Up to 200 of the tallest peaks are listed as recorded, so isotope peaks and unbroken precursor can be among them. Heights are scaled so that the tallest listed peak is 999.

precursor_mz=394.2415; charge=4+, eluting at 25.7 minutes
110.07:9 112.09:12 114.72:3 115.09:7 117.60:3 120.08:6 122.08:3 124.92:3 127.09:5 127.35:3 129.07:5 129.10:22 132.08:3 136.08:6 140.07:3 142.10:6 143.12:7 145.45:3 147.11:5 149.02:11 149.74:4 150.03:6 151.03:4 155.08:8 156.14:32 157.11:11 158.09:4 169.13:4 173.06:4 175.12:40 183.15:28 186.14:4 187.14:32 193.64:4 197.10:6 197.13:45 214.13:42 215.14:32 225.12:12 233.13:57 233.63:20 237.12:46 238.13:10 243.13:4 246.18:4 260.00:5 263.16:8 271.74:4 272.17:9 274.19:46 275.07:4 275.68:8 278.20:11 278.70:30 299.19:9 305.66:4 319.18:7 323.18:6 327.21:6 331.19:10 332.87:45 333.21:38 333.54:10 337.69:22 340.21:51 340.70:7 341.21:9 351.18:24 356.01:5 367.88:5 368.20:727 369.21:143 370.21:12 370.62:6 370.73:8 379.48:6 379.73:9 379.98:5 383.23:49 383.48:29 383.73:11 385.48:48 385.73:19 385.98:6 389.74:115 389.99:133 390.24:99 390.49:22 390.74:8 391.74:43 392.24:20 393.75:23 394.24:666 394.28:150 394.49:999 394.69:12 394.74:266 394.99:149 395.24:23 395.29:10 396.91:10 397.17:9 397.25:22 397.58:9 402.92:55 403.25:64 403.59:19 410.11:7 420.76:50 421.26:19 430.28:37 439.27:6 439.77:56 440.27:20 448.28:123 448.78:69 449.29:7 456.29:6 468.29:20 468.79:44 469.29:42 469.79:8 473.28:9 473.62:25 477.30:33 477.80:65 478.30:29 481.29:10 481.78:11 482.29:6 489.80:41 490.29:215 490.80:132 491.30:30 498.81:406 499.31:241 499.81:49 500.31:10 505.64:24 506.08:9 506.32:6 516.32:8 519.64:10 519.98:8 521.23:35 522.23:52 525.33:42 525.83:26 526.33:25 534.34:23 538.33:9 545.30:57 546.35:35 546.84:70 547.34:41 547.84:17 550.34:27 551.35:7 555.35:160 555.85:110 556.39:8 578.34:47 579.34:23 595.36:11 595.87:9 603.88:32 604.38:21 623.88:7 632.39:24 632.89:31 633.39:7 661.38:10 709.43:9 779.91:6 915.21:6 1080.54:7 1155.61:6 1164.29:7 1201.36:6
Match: RGPGPLTLTRPRPR [0.99]
PTMs: none
Elemental formula: C68H120N26O17
Calculated monoisotopic mass: 1572.9325 Da
Precursor error: +2.8 ppm
Intensity explained: 79%
Backbone bonds with an ion: 11 of 13
Protein's organism: Homo sapiens
Neutral mass: 1572.937 Da
Peak labels:
mz,ion
112.09,Imm-R-NH3
127.09,internal GP-CO
155.08,internal GP
157.11,y1-H2O
158.09,y1-NH3
175.12,y1
186.14,a2
187.14,internal LT-CO
197.10,b2-NH3
197.13,internal LT-H2O
214.13,b2
215.14,internal LT
233.13,b5++
233.63,b5++ isotope
263.16,y4++
272.17,y2
299.19,y7+++
331.19,b7-H2O++
332.87,y8+++
333.21,y8+++ isotope
333.54,y8+++ 2nd isotope
340.21,a4
341.21,a4 isotope
351.18,b4-NH3
368.20,b4
369.21,b4 isotope
370.21,b4 2nd isotope
383.23,y6-NH3++
383.73,y6-NH3++ isotope
389.74,precursor-H2O++++
389.99,precursor-NH3++++
390.24,precursor-NH3++++ isotope
390.49,precursor-NH3++++ 2nd isotope
390.74,precursor-NH3++++ 3rd isotope
391.74,y6++
392.24,y6++ isotope
394.24,precursor++++
394.49,precursor++++ isotope
394.74,precursor++++ 2nd isotope
394.99,precursor++++ 3rd isotope
402.92,y10+++
403.25,y10+++ isotope
403.59,y10+++ 2nd isotope
439.27,y7-H2O++
439.77,y7-NH3++
440.27,y7-NH3++ isotope
448.28,y7++
448.78,y7++ isotope
449.29,y7++ 2nd isotope
473.28,y13+++
489.80,y8-H2O++
490.29,y8-NH3++
490.80,y8-NH3++ isotope
491.30,y8-NH3++ 2nd isotope
498.81,y8++
499.31,y8++ isotope
499.81,y8++ 2nd isotope
500.31,y8++ 3rd isotope
525.33,y4
526.33,y4 isotope
546.84,y9-NH3++
547.34,y9-NH3++ isotope
547.84,y9-NH3++ 2nd isotope
550.34,a6
551.35,a6 isotope
555.35,y9++
555.85,y9++ isotope
578.34,b6
579.34,b6 isotope
595.36,y10-NH3++
603.88,y10++
604.38,y10++ isotope
632.39,y11++
632.89,y11++ isotope
633.39,y11++ 2nd isotope
661.38,b7-H2O
709.43,y13++

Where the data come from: The sample is from Homo sapiens. Protein cleavage by trypsin. Ions fragmented via HCD.